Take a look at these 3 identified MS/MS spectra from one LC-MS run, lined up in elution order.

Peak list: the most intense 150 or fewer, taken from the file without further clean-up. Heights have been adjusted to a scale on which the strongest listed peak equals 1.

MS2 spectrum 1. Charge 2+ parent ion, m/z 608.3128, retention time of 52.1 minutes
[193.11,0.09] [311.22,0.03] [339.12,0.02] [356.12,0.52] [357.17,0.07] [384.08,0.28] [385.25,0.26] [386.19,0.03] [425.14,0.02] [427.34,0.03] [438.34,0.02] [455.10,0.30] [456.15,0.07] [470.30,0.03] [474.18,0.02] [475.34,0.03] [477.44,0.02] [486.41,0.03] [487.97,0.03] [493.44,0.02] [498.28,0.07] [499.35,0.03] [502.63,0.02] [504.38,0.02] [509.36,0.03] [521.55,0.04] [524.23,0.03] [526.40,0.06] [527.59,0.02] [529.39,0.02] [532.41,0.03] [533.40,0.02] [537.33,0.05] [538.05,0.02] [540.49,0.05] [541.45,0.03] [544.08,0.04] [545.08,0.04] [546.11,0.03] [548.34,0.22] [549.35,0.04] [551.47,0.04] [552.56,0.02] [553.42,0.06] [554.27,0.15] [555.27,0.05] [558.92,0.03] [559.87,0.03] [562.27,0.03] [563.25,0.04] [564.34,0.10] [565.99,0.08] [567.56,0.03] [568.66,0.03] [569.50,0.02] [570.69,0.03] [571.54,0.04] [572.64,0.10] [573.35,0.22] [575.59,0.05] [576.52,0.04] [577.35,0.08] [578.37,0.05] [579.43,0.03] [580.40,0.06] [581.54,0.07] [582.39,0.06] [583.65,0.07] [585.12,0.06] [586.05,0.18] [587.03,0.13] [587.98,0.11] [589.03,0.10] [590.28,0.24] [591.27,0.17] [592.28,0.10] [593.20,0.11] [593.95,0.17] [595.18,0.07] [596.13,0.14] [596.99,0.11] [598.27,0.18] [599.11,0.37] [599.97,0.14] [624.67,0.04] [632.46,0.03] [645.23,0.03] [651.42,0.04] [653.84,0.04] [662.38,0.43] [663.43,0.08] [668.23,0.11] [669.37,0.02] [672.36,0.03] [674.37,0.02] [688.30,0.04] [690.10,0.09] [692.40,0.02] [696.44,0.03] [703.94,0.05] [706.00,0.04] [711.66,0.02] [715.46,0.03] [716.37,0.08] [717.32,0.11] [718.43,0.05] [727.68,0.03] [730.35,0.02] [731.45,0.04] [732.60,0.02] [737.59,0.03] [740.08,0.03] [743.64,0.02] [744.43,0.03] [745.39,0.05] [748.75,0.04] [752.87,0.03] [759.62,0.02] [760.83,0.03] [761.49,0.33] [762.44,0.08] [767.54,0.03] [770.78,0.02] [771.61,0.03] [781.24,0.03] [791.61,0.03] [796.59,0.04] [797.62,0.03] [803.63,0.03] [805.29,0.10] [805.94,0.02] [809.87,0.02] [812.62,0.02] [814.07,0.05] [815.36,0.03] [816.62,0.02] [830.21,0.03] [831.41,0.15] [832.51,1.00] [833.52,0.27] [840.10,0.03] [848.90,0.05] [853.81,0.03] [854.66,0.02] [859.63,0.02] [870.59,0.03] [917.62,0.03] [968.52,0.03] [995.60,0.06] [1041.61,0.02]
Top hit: [Carbamidomethyl]-YYAVNYPLR
P(correct): 0.85
Other candidates: none in contention
Mods: carbamidomethylation on the N-terminus | Molecular formula: C58H82N14O15 | Mass error: +2.2 ppm | Measured neutral mass: 1214.611 Da
Interpreted peaks: 385.25 = y3 | 548.34 = y4 | 662.38 = y5 | 761.49 = y6 | 832.51 = y7 | 995.60 = y8 | 384.08 = b2 | 455.10 = b3 | 554.27 = b4 | 668.23 = b5 | 831.41 = b6 | 1041.61 = b8 | 744.43 = y6-17 | 193.11 = a1 | 356.12 = a2 | 599.11 = precursor-18^2+ | 386.19 = y3 M+1 | 456.15 = b3 M+1 | 549.35 = y4 M+1 | 555.27 = b4 M+1 | 663.43 = y5 M+1 | 669.37 = b5 M+1 | 762.44 = y6 M+1 | 833.52 = y7 M+1

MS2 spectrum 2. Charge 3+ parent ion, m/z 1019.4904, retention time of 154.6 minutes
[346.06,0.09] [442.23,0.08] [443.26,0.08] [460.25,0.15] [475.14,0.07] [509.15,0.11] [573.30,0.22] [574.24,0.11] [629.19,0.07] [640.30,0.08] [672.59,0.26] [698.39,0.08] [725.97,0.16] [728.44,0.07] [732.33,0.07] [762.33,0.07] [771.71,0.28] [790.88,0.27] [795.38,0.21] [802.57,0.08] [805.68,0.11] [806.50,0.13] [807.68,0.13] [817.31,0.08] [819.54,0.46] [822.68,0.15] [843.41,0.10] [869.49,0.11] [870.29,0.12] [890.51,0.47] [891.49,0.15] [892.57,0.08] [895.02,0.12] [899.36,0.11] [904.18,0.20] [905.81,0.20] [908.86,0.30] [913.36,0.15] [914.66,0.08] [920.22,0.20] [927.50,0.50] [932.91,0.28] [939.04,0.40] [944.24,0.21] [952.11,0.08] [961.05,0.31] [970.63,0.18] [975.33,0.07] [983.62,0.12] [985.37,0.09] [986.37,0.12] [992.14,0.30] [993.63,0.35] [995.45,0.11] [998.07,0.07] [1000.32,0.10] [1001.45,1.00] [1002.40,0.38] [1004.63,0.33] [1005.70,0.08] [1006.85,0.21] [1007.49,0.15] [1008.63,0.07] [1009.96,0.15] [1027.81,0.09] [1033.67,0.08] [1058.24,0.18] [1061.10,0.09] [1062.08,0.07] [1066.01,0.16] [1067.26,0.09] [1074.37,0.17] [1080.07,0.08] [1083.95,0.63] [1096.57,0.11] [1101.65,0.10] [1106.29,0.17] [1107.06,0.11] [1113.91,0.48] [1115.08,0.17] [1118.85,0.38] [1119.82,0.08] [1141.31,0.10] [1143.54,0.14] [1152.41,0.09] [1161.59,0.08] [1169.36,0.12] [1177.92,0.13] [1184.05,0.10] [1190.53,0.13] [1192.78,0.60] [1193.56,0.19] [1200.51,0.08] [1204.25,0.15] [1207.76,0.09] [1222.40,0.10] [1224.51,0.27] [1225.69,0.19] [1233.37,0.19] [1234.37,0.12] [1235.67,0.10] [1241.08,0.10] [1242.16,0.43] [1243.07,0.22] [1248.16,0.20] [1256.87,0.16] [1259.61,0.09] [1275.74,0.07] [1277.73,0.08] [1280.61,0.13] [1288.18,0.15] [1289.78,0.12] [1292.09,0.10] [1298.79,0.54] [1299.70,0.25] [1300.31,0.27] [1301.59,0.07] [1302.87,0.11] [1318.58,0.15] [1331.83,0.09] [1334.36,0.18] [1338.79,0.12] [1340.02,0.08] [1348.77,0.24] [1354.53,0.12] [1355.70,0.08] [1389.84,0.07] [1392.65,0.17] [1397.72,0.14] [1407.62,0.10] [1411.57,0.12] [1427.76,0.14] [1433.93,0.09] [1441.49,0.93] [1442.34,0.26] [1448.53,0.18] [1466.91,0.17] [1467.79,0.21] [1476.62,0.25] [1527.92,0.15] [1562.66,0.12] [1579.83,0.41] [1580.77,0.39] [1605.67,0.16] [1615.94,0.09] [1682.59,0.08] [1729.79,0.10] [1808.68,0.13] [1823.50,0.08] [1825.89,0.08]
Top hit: EISFDTM[Oxidation]QQELQIGADDVEAFVIDAVR isolated at M+1
P(correct): 0.85
Other candidates: none in contention
Mods: oxidation on M7 | Molecular formula: C132H207N33O48S | Measured neutral mass: 3055.449 Da (M+1 peak)
Interpreted peaks: 460.25 = y4 | 573.30 = y5 | 672.59 = y6 | 819.54 = y7 | 890.51 = y8 | 1118.85 = y10 | 1348.77 = y12 | 1096.57 = b9 | 1338.79 = b11 | 1466.91 = b12 | 1579.83 = b13 | 1083.95 = b19^2+ | 1192.78 = b21^2+ | 1242.16 = b22^2+ | 1298.79 = b23^2+ | 1441.49 = b26^2+ | 442.23 = y4-18 | 1101.65 = y10-17 | 574.24 = y5 M+1 | 891.49 = y8 M+1 | 1119.82 = y10 M+1 | 1580.77 = b13 M+1

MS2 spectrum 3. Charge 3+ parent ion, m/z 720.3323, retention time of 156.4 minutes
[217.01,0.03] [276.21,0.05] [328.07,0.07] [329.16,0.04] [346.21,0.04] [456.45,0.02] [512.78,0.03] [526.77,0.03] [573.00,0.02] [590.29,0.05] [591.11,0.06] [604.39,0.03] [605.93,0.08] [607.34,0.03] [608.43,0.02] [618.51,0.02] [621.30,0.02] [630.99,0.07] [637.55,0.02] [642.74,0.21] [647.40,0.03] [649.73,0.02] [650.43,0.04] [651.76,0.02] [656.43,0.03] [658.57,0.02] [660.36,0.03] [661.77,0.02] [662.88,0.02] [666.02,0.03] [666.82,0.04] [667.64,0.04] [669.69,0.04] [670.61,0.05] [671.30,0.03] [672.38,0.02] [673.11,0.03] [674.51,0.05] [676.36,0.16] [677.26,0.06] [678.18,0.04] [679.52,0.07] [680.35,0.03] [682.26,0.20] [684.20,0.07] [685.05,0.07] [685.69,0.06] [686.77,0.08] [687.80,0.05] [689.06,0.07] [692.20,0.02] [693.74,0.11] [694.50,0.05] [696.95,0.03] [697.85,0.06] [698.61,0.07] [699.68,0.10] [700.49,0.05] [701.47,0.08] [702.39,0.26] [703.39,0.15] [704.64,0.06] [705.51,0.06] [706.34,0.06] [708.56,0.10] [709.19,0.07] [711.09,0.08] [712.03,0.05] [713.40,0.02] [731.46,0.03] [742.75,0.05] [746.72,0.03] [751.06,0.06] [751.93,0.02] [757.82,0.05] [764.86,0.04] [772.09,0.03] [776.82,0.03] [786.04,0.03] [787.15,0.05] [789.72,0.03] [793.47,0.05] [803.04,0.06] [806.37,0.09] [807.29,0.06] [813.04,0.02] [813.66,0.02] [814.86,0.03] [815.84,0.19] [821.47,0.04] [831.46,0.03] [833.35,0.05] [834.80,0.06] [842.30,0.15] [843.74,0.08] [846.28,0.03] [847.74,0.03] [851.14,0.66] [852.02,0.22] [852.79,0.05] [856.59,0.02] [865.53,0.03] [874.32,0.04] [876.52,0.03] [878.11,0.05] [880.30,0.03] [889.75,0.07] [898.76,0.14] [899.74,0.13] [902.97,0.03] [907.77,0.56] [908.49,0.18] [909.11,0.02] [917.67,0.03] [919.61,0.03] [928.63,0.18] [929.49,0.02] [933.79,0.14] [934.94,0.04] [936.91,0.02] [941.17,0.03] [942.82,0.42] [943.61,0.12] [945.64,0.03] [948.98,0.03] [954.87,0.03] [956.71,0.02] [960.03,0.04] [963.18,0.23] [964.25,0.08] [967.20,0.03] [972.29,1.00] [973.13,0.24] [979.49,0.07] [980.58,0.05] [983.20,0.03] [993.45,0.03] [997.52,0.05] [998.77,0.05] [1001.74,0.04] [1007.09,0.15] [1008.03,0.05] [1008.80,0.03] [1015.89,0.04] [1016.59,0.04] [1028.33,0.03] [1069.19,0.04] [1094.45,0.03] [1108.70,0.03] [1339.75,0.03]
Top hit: DTELAEELLQWFLQEEK with a calcium ion in place of two protons (+37.947 Da); the site is not settled
P(correct): 0.90
Other candidates: none in contention
Measured neutral mass: 2157.975 Da
Interpreted peaks: 276.21 = y2 | 793.47 = y6 | 979.49 = y7 | 815.84 = y12^2+ | 851.14 = y13^2+ | 907.77 = y14^2+ | 972.29 = y15^2+ | 217.01 = b2 | 346.21 = b3 | 942.82 = b15^2+ | 1007.09 = b16^2+ | 806.37 = y12-18^2+ | 963.18 = y15-18^2+ | 980.58 = y7 M+1

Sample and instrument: This one is from Rattus norvegicus. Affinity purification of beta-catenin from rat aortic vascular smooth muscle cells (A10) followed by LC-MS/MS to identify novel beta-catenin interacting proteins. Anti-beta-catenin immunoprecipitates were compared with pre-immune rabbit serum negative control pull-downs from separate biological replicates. Sample conditions: strain: A10 (ATCC CRL-1476); material: aortic vascular smooth muscle cells; medium: high glucose DMEM with 10% fetal bovine serum; treatment: anti-beta-catenin antibody pull-down; extract: immunoprecipitate eluate. The proteins underwent trypsin digestion. Fragmentation by CID; spectra measured on LTQ Orbitrap Elite. Low-resolution MS/MS; allow 0.5 m/z on fragment masses.